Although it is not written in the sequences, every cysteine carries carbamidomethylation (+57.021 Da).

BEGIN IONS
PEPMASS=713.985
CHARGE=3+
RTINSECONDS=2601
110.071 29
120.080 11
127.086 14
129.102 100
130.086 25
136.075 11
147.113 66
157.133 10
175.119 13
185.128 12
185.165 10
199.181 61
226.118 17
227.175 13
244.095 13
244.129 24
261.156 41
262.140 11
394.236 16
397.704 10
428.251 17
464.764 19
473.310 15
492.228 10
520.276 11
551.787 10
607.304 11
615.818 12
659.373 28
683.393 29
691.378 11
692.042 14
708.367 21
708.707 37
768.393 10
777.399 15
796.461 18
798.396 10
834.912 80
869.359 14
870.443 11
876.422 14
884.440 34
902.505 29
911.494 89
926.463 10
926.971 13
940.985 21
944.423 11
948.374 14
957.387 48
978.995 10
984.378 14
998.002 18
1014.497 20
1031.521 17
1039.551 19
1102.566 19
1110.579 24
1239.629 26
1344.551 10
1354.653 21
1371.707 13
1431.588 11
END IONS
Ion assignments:
| m/z | ion |
|---|---|
| 110.071 | imm H |
| 120.080 | imm F |
| 129.102 | y1-H2O |
| 130.086 | y1-NH3 |
| 147.113 | y1 |
| 199.181 | a2 |
| 227.175 | b2 |
| 244.129 | y2-H2O |
| 262.140 | y2 |
| 428.251 | b4 |
| 492.228 | y4 |
| 869.359 | y7 |
| 948.374 | y17-H2O²⁺ |
| 957.387 | y17²⁺ |
| 984.378 | y8 |
| 1344.551 | y11 |
| 1431.588 | y12 |
Peptide call: IISNSGHSFNVDFDDTEDK
Certainty: near certain, 99%
Formula: C91H134N24O36 | Intensity explained: 34% | Backbone bonds with an ion: 9 of 18 | From protein: Carbonic anhydrase 13 (Ca13, Q9D6N1) | Precursor neutral mass: 2138.933 Da | Stretches of unproven order: S3-N4, S5-H7, F9-V11, F13-D15, T16-E17

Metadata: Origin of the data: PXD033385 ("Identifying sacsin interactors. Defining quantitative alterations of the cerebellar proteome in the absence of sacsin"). Organisms in this study: Homo sapiens and Mus musculus. The sample: strain: C57BL/6; material: cerebellum; genotype: wild type; extract: whole tissue lysate (8 M urea); method: Orbitrap Exploris 480. enzyme=trypsin. Fragmentation used: HCD.